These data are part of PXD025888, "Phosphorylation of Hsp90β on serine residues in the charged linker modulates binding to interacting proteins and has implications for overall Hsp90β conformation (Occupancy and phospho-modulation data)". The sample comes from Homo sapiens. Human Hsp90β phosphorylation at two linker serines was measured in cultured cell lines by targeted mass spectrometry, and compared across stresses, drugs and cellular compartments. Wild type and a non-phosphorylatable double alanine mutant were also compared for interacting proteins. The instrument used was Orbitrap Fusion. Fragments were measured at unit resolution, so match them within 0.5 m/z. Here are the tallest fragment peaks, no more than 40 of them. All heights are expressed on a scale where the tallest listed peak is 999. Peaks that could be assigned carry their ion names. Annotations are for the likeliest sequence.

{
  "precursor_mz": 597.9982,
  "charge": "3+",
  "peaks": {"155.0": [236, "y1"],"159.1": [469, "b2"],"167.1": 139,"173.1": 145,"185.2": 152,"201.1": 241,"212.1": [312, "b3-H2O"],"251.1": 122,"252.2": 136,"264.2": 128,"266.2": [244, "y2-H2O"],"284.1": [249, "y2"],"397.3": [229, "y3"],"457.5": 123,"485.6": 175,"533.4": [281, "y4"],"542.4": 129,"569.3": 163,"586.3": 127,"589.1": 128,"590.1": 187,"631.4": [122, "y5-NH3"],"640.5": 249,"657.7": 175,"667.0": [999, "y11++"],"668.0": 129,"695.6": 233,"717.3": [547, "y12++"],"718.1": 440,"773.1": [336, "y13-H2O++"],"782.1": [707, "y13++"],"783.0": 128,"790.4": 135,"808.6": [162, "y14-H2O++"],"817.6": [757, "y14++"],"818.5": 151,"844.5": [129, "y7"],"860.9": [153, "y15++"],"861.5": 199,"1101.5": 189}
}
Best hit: ASAETPR[Label:13C(6)15N(4)]PQPVDK[Label:13C(6)15N(2)]LEK[Label:13C(6)15N(2)]
Estimated confidence: 0.99
Elemental formula: C58[13C]18H128N14[15N]8O26 | Calculated mass: 1790.9737 Da | Precursor mass error: -0.5 ppm | Explained intensity: 59% | Backbone bonds with an ion: 10 of 15